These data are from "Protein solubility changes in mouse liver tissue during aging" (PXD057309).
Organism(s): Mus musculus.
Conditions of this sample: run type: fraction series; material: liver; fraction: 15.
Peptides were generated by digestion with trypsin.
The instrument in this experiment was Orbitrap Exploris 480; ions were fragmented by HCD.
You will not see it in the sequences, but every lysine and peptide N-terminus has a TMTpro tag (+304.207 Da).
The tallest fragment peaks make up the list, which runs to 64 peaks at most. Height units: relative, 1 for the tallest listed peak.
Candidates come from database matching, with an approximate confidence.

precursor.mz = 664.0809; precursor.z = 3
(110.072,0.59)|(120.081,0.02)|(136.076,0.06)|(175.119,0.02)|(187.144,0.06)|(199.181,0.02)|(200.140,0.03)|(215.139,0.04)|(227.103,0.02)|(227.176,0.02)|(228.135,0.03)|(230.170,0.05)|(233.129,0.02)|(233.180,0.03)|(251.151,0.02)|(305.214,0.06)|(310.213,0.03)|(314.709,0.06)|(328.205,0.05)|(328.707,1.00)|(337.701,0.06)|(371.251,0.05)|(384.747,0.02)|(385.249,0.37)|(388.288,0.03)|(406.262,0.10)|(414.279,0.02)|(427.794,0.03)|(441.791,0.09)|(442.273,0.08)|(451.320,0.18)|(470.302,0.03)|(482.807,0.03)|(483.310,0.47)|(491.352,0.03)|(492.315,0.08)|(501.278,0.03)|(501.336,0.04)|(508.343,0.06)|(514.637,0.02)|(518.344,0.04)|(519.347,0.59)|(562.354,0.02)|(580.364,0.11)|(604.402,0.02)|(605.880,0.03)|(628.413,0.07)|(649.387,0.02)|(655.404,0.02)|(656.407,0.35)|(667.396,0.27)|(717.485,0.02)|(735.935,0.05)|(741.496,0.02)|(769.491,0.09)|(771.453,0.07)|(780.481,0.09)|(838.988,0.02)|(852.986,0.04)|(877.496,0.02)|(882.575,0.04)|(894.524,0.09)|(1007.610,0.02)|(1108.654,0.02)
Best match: TLHLLTLNLSEK (99%)
Mods: only the fixed ones
Molecular formula: C78[13C]14H158N18[15N]4O25
Theoretical neutral mass: 1989.2120 Da
Error: +4.5 ppm
Cleavages seen: 11 of 11
Taxon: Mus musculus
Peak annotations: y1 451.320, y2 580.364, y3 667.396, y4 780.481, y5 894.524, y6 1007.610, y7 1108.654, b1 406.262, b2 519.347, b3 656.407, b3^2 328.707, b4 769.491, b4^2 385.249, b5 882.575, b5^2 441.791, b6^2 492.315, b8^2 605.880, y2-H2O 562.354, y3-H2O 649.387, y5-NH3 877.496, b2-H2O 501.336, b6-H2O^2 483.310, a2 491.352, a3 628.413, a4 741.496, int(LT-CO) 187.144, int(LL-CO) 199.181, int(LN-CO) 200.140, int(LT) 215.139, int(LL) 227.176, int(LN) 228.135, int(LH) 251.151, imm H 110.072, cleaved tag 305.214